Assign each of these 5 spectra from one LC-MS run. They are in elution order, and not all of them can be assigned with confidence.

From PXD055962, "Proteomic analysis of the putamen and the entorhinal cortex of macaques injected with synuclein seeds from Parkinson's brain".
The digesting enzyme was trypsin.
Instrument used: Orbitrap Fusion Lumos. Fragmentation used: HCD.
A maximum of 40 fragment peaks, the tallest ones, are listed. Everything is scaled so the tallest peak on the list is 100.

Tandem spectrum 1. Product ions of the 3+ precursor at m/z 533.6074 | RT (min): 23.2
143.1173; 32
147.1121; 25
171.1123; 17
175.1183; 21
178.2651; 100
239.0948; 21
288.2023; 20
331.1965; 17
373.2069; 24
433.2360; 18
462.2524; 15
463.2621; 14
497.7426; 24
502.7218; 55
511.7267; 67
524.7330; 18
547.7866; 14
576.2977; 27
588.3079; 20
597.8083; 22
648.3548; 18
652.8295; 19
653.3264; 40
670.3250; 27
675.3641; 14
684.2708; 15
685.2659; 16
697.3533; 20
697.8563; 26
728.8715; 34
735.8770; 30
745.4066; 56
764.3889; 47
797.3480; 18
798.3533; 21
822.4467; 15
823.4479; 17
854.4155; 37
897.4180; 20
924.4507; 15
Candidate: AAAERPGEAAVASSPSK
Certainty: almost certain, 99%
Alternative assignments: none
Matched peaks: 147.1121 (y_1), 331.1965 (y_3), 576.2977 (y_6), 675.3641 (y_7), 728.8715 (y_15++), 764.3889 (y_16++), 924.4507 (b_10), 547.7866 (b_12++)

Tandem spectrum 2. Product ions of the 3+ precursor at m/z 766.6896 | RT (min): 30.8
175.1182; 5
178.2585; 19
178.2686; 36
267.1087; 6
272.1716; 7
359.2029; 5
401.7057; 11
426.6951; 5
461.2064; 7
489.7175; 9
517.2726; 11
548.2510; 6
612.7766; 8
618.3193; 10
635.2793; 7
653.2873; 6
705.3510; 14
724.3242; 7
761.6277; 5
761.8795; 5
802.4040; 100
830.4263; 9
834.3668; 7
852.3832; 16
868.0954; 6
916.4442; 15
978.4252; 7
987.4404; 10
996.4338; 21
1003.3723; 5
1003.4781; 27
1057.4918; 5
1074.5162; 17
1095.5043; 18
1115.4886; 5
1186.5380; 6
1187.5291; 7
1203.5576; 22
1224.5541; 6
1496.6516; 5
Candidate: EHASIDAQSGVEASNPSTSASPR
Certainty: more likely than not, 75%
Alternative assignments: none
Matched peaks: 175.1182 (y_1), 272.1716 (y_2), 359.2029 (y_3), 517.2726 (y_5), 618.3193 (y_6), 705.3510 (y_7), 802.4040 (y_8), 401.7057 (y_8++), 916.4442 (y_9), 1003.4781 (y_10), 1074.5162 (y_11), 1203.5576 (y_12), 267.1087 (b_2), 653.2873 (b_6), 724.3242 (b_7), 852.3832 (b_8), 426.6951 (b_8++), 996.4338 (b_10), 1095.5043 (b_11), 548.2510 (b_11++), 1224.5541 (b_12), 612.7766 (b_12++), 1496.6516 (b_15), 1057.4918 (y_11-NH3), 1186.5380 (y_12-NH3), 635.2793 (b_6-H2O), 834.3668 (b_8-H2O), 461.2064 (b_9-H2O++), 978.4252 (b_10-H2O), 489.7175 (b_10-H2O++)

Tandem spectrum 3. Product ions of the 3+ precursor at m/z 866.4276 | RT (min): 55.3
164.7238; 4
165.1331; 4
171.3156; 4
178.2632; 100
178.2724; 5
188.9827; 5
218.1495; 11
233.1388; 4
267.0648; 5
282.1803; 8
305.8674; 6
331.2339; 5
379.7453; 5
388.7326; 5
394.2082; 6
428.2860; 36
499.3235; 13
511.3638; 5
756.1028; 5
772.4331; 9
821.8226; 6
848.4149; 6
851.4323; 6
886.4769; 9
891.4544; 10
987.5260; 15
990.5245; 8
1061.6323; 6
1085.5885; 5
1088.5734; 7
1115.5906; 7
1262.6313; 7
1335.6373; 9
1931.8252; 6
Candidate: [+57.0215]-YDNSLKIVSNASC[+57.0215]TTNC[+57.0215]LAPLAK
Certainty: about even, 40%
Alternative assignments: YDNSLK[+57.0215]IVSNASC[+57.0215]TTNC[+57.0215]LAPLAK - less likely, 25%; YD[+57.0215]NSLKIVSNASC[+57.0215]TTNC[+57.0215]LAPLAK - less likely, 5%
These differ only in where the modification sits.
Matched peaks (top candidate): 218.1495 (y_2), 331.2339 (y_3), 428.2860 (y_4), 499.3235 (y_5), 772.4331 (y_7), 886.4769 (y_8), 987.5260 (y_9), 1088.5734 (y_10), 1335.6373 (y_12), 891.4544 (b_7), 990.5245 (b_8), 1262.6313 (b_11), 282.1803 (internal LAP)

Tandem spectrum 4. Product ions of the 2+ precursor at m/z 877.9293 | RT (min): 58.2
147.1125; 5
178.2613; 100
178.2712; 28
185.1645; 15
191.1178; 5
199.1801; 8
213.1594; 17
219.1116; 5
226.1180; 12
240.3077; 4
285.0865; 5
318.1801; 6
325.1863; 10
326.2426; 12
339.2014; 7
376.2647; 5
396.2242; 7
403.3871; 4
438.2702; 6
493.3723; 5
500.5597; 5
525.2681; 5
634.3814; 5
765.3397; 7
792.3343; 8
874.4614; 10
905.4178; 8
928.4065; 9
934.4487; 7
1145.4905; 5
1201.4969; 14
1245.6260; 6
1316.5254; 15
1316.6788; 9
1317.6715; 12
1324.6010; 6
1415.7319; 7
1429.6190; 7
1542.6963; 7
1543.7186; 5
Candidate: no peptide assigned

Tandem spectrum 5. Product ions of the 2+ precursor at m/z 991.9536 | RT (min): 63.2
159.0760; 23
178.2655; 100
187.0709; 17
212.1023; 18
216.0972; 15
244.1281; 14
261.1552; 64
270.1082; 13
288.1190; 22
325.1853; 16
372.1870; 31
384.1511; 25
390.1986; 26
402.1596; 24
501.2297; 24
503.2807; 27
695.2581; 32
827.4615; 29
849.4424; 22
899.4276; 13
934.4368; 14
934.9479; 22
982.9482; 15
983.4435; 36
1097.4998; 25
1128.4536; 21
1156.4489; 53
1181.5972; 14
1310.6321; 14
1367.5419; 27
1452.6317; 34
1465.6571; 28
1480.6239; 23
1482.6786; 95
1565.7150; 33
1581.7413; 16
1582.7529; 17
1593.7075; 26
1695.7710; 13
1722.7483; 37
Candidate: DATNVGDEGGFAPNILENK and a sodium ion in place of a proton (+21.982 Da), position not fixed by the fragments
Certainty: highly likely, 90%
Alternative assignments: none
Matched peaks: 261.1552 (y_2), 390.1986 (y_3), 503.2807 (y_4), 827.4615 (y_7), 1482.6786 (y_14), 1581.7413 (y_15), 1695.7710 (y_16), 934.4368 (y_18++), 187.0709 (b_2), 288.1190 (b_3), 402.1596 (b_4), 501.2297 (b_5), 695.2581 (b_7), 1156.4489 (b_12), 1367.5419 (b_14), 1480.6239 (b_15), 1593.7075 (b_16), 1722.7483 (b_17), 244.1281 (y_2-NH3), 372.1870 (y_3-H2O), 1465.6571 (y_14-NH3), 270.1082 (b_3-H2O), 384.1511 (b_4-H2O), 159.0760 (a_2), 1128.4536 (a_12), 1452.6317 (a_15), 1565.7150 (a_16), 982.9482 (p-H2O++), 983.4435 (p-NH3++), 212.1023 (internal PN), 216.0972 (internal TN), 325.1853 (internal PNI), 1582.7529 (y_15 iso1)